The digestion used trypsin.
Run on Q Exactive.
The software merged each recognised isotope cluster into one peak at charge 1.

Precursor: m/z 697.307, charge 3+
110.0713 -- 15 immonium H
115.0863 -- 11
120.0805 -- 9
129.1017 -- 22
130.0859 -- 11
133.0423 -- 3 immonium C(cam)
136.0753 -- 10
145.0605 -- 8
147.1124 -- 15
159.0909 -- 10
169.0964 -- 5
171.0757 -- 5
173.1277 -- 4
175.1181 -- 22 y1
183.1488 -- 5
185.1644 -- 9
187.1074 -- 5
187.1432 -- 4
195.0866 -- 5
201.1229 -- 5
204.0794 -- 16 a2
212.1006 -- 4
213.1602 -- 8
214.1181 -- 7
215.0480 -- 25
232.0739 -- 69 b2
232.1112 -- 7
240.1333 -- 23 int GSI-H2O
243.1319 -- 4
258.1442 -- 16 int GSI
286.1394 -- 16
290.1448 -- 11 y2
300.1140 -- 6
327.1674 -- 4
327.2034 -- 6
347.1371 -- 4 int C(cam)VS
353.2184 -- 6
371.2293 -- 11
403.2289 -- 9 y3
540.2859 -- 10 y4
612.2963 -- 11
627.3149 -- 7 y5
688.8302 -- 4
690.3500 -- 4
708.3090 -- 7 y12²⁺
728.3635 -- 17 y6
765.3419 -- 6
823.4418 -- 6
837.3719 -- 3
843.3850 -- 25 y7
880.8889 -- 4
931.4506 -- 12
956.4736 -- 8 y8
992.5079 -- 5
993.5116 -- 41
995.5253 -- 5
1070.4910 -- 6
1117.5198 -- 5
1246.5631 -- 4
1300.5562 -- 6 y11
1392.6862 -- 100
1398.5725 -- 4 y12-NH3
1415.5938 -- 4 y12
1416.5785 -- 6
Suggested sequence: AC(cam)VSGSIDDDNLDTSHIDR (0.99)
Intensity explained: 37% | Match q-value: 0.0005 | Residues whose order the peaks leave open: A1-C2, V3-I7, D9-N11